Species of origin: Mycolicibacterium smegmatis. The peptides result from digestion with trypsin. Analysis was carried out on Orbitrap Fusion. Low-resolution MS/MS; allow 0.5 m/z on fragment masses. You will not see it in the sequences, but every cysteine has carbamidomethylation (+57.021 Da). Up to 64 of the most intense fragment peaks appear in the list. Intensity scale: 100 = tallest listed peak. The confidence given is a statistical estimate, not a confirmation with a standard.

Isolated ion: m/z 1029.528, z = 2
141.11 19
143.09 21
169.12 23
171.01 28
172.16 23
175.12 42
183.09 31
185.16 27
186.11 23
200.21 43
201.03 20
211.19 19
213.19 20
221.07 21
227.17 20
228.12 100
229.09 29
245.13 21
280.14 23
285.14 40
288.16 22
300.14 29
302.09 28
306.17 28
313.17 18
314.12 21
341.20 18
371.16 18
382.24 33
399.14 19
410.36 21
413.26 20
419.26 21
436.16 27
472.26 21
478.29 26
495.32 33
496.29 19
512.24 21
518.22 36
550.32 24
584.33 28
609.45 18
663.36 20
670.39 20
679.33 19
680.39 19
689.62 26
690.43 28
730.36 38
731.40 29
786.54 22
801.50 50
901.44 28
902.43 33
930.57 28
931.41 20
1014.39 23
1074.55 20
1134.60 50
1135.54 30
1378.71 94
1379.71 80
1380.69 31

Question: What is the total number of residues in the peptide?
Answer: 19 residues in total.

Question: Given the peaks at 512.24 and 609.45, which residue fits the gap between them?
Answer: The interval measures 97.21 and matches proline (P), residue mass 97.05.

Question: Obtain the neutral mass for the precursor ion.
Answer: 2057.041 Da, from (m/z − 1.00728) × 2.

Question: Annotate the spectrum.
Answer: {"175.12": "y1", "306.17": "y2", "419.26": "y3", "518.22": "y4", "730.36": "y6", "801.50": "y7", "930.57": "y8", "1134.60": "y10", "1378.71": "y12", "228.12": "b2", "341.20": "b3", "512.24": "b5", "609.45": "b6", "680.39": "b7", "288.16": "y2-18", "211.19": "b2-17", "495.32": "b5-17", "663.36": "b7-17", "200.21": "a2", "313.17": "a3", "931.41": "y8 iso1", "1135.54": "y10 iso1", "1379.71": "y12 iso1"}

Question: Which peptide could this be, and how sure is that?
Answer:
  LNIGNPAPFGFEAPDVIMR (confidence 99%)

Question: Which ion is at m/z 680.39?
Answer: The annotation at m/z 680.39 is b7, which stands for the first 7 residues (LNIGNPA), charge 1+.